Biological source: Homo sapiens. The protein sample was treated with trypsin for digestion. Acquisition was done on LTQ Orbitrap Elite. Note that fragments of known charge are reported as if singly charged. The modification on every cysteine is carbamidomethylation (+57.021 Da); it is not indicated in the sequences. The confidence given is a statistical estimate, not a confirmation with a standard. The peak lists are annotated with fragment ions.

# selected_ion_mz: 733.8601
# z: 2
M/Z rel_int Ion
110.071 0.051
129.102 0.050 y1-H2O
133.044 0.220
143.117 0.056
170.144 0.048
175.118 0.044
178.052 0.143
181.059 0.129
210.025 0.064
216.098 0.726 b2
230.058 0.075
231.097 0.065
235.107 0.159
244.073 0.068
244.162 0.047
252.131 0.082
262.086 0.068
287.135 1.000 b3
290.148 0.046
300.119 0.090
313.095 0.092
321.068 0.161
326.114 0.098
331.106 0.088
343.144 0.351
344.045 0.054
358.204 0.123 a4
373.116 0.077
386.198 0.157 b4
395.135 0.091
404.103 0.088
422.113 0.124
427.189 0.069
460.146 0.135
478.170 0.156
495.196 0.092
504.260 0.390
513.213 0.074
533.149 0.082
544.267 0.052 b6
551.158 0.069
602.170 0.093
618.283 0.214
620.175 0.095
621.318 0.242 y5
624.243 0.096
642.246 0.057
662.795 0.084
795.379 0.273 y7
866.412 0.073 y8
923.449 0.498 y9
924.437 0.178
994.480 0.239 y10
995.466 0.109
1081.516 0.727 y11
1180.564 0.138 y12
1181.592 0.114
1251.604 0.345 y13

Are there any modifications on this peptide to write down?
None.

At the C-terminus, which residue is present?
K, that is, lysine.

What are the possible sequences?
  SQAVSAGASSPEFTK, 99%